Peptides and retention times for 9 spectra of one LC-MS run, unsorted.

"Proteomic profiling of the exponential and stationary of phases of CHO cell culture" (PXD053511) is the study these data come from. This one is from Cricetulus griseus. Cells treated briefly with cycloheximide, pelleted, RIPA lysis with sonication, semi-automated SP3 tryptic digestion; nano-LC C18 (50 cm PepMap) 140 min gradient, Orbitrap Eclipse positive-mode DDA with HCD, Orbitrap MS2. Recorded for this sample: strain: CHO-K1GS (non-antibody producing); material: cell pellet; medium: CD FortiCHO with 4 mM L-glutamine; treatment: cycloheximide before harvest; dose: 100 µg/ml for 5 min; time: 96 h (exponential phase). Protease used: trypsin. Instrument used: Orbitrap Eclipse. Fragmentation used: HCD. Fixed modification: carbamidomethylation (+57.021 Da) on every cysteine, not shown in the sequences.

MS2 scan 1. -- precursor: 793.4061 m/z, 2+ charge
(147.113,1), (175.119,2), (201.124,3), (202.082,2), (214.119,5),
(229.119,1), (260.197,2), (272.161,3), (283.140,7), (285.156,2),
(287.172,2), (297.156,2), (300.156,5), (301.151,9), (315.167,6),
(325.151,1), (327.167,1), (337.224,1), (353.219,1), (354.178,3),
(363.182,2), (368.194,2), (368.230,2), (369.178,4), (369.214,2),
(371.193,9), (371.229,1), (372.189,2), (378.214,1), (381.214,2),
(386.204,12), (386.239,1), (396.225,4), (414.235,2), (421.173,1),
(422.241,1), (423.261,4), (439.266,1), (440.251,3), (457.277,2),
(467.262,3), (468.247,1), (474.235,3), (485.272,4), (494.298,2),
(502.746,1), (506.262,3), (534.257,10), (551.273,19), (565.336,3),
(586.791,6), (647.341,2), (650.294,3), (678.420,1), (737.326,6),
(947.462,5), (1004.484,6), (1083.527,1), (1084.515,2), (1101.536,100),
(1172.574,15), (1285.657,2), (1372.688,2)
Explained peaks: y1 +R = 175.119, y3 +GM = 363.182, y6 +GTE = 650.294, y7 +S = 737.326, y9 +PI = 947.462, y9^2 = 474.235, y10 +G = 1004.484, y10^2 = 502.746, y11 +P = 1101.536, y11^2 = 551.273, y12 +A = 1172.574, y12^2 = 586.791, y13 +L = 1285.657, y14 +S = 1372.688, b2 +VN = 214.119, b3 +S = 301.151, b4 +L = 414.235, b5 +A = 485.272, y11-H2O = 1083.527, y11-NH3 = 1084.515, b3-H2O = 283.140, b4-H2O = 396.225, b5-H2O = 467.262, b5-NH3 = 468.247, a4 = 386.239, a5 = 457.277, SL internal = 201.124, NS internal = 202.082, SLA internal = 272.161, NSL-H2O internal = 297.156, NSL internal = 315.167, SLAP internal = 369.214, NSLA internal = 386.204
Candidates:
1) VNSLAPGPISGTEGMR, 99%
Eluted at 54.1 min

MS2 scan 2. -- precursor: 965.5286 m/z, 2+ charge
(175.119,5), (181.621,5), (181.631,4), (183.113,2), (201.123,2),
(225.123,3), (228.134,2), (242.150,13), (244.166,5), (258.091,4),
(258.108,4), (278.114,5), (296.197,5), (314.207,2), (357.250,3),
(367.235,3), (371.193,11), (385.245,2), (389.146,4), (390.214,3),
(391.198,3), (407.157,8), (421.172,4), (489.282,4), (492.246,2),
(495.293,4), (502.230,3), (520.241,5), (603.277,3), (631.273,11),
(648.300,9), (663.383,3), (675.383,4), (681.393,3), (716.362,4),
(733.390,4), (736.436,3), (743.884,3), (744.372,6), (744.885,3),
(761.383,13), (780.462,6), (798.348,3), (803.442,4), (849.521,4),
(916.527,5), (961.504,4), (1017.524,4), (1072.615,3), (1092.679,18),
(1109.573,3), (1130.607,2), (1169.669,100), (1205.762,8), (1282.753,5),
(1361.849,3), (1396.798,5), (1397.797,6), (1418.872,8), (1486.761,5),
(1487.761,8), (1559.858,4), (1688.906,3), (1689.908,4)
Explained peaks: y3 +GWK = 390.214, y4 +V = 489.282, y6 +SV = 675.383, y7 +Q = 803.442, y8 +I = 916.527, y10 +GV = 1072.615, y11 +P = 1169.669, y12 +I = 1282.753, y13 +N = 1396.798, y14 +Y = 1559.858, y15 +E = 1688.906, b2 +LQ = 242.150, b3 +E = 371.193, b5 +YN = 648.300, b6 +I = 761.383, b2-NH3 = 225.123, b5-NH3 = 631.273, a6 = 733.390, NI internal = 228.134, QE internal = 258.108, YN internal = 278.114, IPGV internal = 367.235, EYN-H2O internal = 389.146, YNI internal = 391.198, EYN internal = 407.157, QEY internal = 421.172, PGVIQ internal = 495.293, EYNI internal = 520.241, y13 isotope = 1397.797, y15 isotope = 1689.908
Candidates:
1) LQEYNIPGVIQSVVGWK, 99%
Further peaks fit a co-eluting peptide: VTIAQGGVLPNIQAVLLPK, 2+, precursor 966.09. Ions: b2 = 201.123, y2 = 244.166, b3 = 314.207, y3 = 357.250, b4 = 385.245, y10 = 1092.679, y11 = 1205.762, y13 = 1361.849, y14 = 1418.872
Eluted at 107.9 min

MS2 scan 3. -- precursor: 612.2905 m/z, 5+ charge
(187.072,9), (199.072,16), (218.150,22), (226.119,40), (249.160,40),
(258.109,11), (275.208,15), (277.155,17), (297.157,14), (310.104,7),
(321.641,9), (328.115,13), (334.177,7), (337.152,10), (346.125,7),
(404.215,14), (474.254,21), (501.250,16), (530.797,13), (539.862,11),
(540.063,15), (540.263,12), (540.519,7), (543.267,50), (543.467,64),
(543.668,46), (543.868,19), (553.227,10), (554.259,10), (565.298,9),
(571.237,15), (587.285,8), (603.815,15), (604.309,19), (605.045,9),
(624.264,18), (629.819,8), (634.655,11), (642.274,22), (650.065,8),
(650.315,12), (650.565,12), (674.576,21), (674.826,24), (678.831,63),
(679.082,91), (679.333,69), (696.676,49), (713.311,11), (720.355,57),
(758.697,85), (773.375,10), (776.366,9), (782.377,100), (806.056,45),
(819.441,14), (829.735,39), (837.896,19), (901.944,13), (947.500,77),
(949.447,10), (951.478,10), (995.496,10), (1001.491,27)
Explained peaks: y2 +AK = 218.150, y4 +GE = 404.215, y10 = 1001.491, y10^2 = 501.250, y11^2 +K = 565.298, y12^2 +E = 629.819, y15^2 +SAE = 773.375, y16^2 +E = 837.896, y17^2 +K = 901.944, y18^2 +V = 951.478, y18^3 = 634.655, y20^3 +GE = 696.676, y21^3 +A = 720.355, y22^3 +D = 758.697, y23^3 +A = 782.377, y24^3 +A = 806.056, y25^3 +A = 829.735, y27^5 +PQ = 543.267, b3 +ESE = 346.125, b5 +PQ = 571.237, b6 +A = 642.274, b7 +A = 713.311, b2-H2O = 199.072, b3-H2O = 328.115, b5-H2O = 553.227, b6-H2O = 624.264, AD internal = 187.072, PQ internal = 226.119, AAD internal = 258.109, PQA internal = 297.157, PQAAAD internal = 554.259, y27^5 isotope = 543.467, y27^5 2nd isotope = 543.668, y27^5 3rd isotope = 543.868
Candidates:
1) ESEPQAAADAGEVKESAEEKPKDAADGEAK, 99%
Further peaks fit a co-eluting peptide: YLGAMQVADKK, 2+, precursor 612.33. Ions: y2 = 275.208, b2 = 277.155, b3 = 334.177, y7 = 819.441, y9 = 947.500, b9 = 949.447
Eluted at 30.7 min

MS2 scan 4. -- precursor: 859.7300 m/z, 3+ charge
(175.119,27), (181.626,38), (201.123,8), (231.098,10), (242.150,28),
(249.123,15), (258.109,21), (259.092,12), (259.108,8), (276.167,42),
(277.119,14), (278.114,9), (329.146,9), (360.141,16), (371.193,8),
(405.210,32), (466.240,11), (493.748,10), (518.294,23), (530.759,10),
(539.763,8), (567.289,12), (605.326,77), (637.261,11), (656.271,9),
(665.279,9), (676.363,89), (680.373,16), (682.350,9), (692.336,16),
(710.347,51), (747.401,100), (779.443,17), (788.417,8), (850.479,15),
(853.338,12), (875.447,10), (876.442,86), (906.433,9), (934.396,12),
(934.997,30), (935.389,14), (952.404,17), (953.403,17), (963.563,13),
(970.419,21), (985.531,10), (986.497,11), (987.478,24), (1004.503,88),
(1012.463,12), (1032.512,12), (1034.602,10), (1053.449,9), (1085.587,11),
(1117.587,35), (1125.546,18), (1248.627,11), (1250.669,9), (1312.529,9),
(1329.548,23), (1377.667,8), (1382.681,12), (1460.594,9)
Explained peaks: y1 +R = 175.119, y2 +T = 276.167, y3 +E = 405.210, y4 +L = 518.294, y5 +S = 605.326, y6 +A = 676.363, y7 +A = 747.401, y8 +E = 876.442, y9 +Q = 1004.503, y10 +L = 1117.587, y11 +M = 1248.627, y12 +E = 1377.667, b2 +EF = 277.119, b8 = 970.419, b11 +TEE = 1329.548, b12 +M = 1460.594, y9-H2O = 986.497, y9-NH3 = 987.478, y9-H2O^2 = 493.748, b2-H2O = 259.108, b5-H2O = 637.261, b7-H2O = 853.338, b8-H2O = 952.404, b9-H2O = 1053.449, b11-NH3 = 1312.529, a2 = 249.123, TV internal = 201.123, TE internal = 231.098, LQ internal = 242.150, QE internal = 258.109, EE internal = 259.092, YN internal = 278.114, QEA internal = 329.146, TEE internal = 360.141, LQE internal = 371.193, b8-H2O isotope = 953.403
Candidates:
1) EFYNTDTVTEEMLQEAASLETR, 99%
Eluted at 112.5 min

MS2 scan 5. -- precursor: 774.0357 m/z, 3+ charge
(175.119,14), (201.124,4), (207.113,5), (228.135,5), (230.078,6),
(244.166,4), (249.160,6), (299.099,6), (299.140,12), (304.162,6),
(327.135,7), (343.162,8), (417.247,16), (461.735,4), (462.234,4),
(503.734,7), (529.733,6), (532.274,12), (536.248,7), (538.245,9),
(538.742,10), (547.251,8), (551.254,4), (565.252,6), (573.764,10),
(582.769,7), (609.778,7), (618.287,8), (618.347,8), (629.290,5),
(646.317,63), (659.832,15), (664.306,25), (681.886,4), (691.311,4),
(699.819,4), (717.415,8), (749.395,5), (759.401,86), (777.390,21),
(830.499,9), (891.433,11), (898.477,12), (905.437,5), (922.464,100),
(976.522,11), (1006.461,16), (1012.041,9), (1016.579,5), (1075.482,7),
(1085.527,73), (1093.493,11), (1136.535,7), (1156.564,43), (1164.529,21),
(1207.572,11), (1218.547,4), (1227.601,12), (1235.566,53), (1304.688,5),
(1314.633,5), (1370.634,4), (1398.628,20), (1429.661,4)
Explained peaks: y1 +R = 175.119, y2 +E = 304.162, y3 +L = 417.247, y4 +D = 532.274, y5 +N = 646.317, y6 +L = 759.401, y7 +Y = 922.464, y7^2 = 461.735, y8 +Y = 1085.527, y9 +A = 1156.564, y10 +A = 1227.601, y11 +S = 1314.633, y12 +D = 1429.661, b4 = 536.248, b5 +Q = 664.306, b6 +L = 777.390, b7 +N = 891.433, b8 +D = 1006.461, b8^2 = 503.734, b9 +S = 1093.493, b9^2 = 547.251, b10 +A = 1164.529, b10^2 = 582.769, b11 +A = 1235.566, b11^2 = 618.287, b12 +Y = 1398.628, b12^2 = 699.819, y5-NH3 = 629.290, y7-NH3 = 905.437, b9-H2O = 1075.482, b9-H2O^2 = 538.245, b9-NH3^2 = 538.742, b10-H2O^2 = 573.764, b11-NH3 = 1218.547, b11-NH3^2 = 609.778, b12-NH3^2 = 691.311, a6 = 749.395, a10 = 1136.535, a11 = 1207.572, a12 = 1370.634, LN internal = 228.135, ND internal = 230.078, YY-CO internal = 299.140, YY internal = 327.135, LND internal = 343.162, y7^2 isotope = 462.234
Candidates:
1) SREYQLNDSAAYYLNDLER, 99%
Further peaks fit a co-eluting peptide: GSVSSNWIVGATLEK, 2+, precursor 774.41. Ions: y6 = 618.347, y7 = 717.415, y8 = 830.499, y9 = 1016.579, y12 = 1304.688
Eluted at 73.0 min

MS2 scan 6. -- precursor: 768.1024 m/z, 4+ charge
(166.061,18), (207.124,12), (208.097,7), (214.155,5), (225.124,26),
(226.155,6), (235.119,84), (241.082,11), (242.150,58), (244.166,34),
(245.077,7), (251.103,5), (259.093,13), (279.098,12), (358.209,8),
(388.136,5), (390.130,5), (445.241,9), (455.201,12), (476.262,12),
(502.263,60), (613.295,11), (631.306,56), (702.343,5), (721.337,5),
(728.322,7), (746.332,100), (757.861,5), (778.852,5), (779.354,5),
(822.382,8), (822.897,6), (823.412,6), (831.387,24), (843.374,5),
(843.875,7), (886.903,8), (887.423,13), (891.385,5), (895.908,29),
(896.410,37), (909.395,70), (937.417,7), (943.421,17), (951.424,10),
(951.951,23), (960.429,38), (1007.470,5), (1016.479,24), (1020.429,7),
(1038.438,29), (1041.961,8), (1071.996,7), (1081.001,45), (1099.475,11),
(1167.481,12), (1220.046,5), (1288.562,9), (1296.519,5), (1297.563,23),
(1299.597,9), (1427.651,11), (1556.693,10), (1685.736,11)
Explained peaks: y2 +PK = 244.166, y3 +N = 358.209, y4 +S = 445.241, y5 +G = 502.263, y6 +E = 631.306, y7 +D = 746.332, y8 +Y = 909.395, y8^2 = 455.201, y9 +E = 1038.438, y10 +E = 1167.481, y11 +E = 1296.519, y18^2 = 1099.475, y22^2 = 1297.563, y24^3 +PH = 943.421, b2 +LQ = 242.150, b4 +PH = 476.262, b16^2 = 951.951, b17^2 +E = 1016.479, b18^2 +E = 1081.001, b20^2 +YD = 1220.046, y2-H2O = 226.155, y6-H2O = 613.295, y7-H2O = 728.322, y8-H2O = 891.385, y9-H2O = 1020.429, y22-H2O^2 = 1288.562, b2-NH3 = 225.124, b17-H2O^2 = 1007.470, b18-H2O^2 = 1071.996, a2 = 214.155, PH-CO internal = 207.124, PH internal = 235.119, EE-H2O internal = 241.082, DE internal = 245.077, YD-CO internal = 251.103, EE internal = 259.093, YD internal = 279.098, EEE internal = 388.136
Candidates:
1) LQPHPGLEKKEEEEEEEEYDEGSNPK, 99%
Eluted at 32.7 min

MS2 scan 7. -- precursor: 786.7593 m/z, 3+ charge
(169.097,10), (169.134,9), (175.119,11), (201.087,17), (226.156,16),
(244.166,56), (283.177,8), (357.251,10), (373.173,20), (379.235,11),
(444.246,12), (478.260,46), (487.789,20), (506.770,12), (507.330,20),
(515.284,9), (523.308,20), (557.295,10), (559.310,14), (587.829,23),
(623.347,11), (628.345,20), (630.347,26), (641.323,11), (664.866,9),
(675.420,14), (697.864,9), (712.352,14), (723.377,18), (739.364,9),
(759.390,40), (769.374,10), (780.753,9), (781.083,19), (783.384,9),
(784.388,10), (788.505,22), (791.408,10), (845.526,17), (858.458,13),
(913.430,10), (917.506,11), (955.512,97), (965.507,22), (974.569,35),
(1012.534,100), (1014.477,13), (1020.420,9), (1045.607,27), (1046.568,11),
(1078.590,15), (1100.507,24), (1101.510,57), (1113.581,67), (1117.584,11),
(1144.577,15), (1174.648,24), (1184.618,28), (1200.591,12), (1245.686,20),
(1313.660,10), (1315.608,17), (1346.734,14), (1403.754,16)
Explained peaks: y2 +PK = 244.166, y3 +L = 357.251, y5 +SD = 559.310, y6 +A = 630.347, y7 +E = 759.390, y8 +V = 858.458, y9 +P = 955.512, y9^2 = 478.260, y10 +G = 1012.534, y10^2 = 506.770, y11 +T = 1113.581, y11^2 = 557.295, y12 +A = 1184.618, y13 +E = 1313.660, b2 +KP = 226.156, b5 +PLA = 507.330, b7 +PA = 675.420, b8 +L = 788.505, b9 +G = 845.526, b10 +E = 974.569, b10^2 = 487.789, b11 +A = 1045.607, b11^2 = 523.308, b12 +E = 1174.648, b12^2 = 587.829, b13 +A = 1245.686, b13^2 = 623.347, b14 +T = 1346.734, b15 +G = 1403.754, b14-H2O^2 = 664.866, precursor-H2O^3 = 780.753, precursor-NH3^3 = 781.083, AP internal = 169.097, EA internal = 201.087, PPLA internal = 379.235
Candidates:
1) KPPLAPALGEAEATGPVEASDLPK, 99%
Further peaks fit a co-eluting peptide: SGIDVSTEAMYAATR, 2+, precursor 786.37. Ions: y1 = 175.119, b4 = 373.173, y6 = 712.352, y7 = 783.384, y10 = 1100.507
Eluted at 65.5 min

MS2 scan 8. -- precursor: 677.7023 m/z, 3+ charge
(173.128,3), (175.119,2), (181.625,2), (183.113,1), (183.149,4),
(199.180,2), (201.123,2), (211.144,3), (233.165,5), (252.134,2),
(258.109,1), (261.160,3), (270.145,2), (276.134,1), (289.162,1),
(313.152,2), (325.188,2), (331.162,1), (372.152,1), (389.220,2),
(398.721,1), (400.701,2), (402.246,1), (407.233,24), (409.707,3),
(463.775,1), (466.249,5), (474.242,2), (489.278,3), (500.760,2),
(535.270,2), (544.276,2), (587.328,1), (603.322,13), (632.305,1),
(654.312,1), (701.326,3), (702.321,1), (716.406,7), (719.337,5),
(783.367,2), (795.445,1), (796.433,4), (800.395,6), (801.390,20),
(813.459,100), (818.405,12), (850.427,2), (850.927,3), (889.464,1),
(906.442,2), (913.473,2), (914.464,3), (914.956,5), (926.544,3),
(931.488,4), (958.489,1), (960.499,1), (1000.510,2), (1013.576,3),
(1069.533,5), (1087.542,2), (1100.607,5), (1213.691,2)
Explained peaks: y1 +R = 175.119, y2 +N = 289.162, y3 +L = 402.246, y4 +S = 489.278, y5 +N = 603.322, y6 +L = 716.406, y7 +P = 813.459, y7^2 = 407.233, y8 +L = 926.544, y8^2 = 463.775, y9 +S = 1013.576, y10 +S = 1100.607, y11 +L = 1213.691, b2 +LF = 261.160, b3 +Q = 389.220, b5 +EN = 632.305, b6 +S = 719.337, b7 +V = 818.405, b8 +L = 931.488, y7-H2O = 795.445, y7-NH3 = 796.433, y7-NH3^2 = 398.721, b6-H2O = 701.326, b7-H2O = 800.395, b8-H2O = 913.473, b8-NH3 = 914.464, b9-H2O = 1000.510, b10-H2O = 1087.542, a2 = 233.165, LS-CO internal = 173.128, LS-H2O internal = 183.113, LP-CO internal = 183.149, LS internal = 201.123, LP internal = 211.144, QE internal = 258.109, FQ internal = 276.134, PLN internal = 325.188, QEN internal = 372.152
Candidates:
1) LFQENSVLSSLPLNSLNR, 99%
Eluted at 95.6 min

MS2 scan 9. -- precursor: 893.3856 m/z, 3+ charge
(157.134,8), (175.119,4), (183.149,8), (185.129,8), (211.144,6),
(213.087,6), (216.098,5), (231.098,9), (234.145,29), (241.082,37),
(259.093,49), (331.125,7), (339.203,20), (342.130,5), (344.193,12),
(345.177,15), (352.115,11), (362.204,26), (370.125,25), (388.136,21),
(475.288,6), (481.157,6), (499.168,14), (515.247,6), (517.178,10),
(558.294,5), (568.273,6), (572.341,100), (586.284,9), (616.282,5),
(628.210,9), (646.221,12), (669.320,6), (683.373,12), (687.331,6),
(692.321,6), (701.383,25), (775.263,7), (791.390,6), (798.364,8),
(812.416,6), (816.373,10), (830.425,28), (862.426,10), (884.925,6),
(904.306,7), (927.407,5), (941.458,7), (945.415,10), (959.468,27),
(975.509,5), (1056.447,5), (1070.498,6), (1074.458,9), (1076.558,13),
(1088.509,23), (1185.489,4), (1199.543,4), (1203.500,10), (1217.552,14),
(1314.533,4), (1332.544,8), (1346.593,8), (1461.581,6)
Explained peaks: y2 +SK = 234.145, y3 +Q = 362.204, y4 +I = 475.288, y5 +P = 572.341, y6 +E = 701.383, y7 +E = 830.425, y8 +E = 959.468, y9 +E = 1088.509, y10 +E = 1217.552, y11 +E = 1346.593, b2 +AL = 185.129, b5 +SQD = 515.247, b6 +A = 586.284, b7 +T = 687.331, b8 +E = 816.373, b9 +E = 945.415, b10 +E = 1074.458, b11 +E = 1203.500, b12 +E = 1332.544, b13 +E = 1461.581, y3-H2O = 344.193, y3-NH3 = 345.177, y6-H2O = 683.373, y7-H2O = 812.416, y8-H2O = 941.458, y9-H2O = 1070.498, y10-H2O = 1199.543, b6-H2O = 568.273, b7-H2O = 669.320, b8-H2O = 798.364, b9-H2O = 927.407, b10-H2O = 1056.447, b11-H2O = 1185.489, b12-H2O = 1314.533, a2 = 157.134, PI-CO internal = 183.149, PI internal = 211.144, TE-H2O internal = 213.087, SQ internal = 216.098, TE internal = 231.098, EE-H2O internal = 241.082, EE internal = 259.093, SQD internal = 331.125, PIQ internal = 339.203, EEE-H2O internal = 370.125, EEE internal = 388.136, EEEE internal = 517.178
Candidates:
1) ALSQDATEEEEEEEEEEEPIQSK, 99%
Eluted at 51.0 min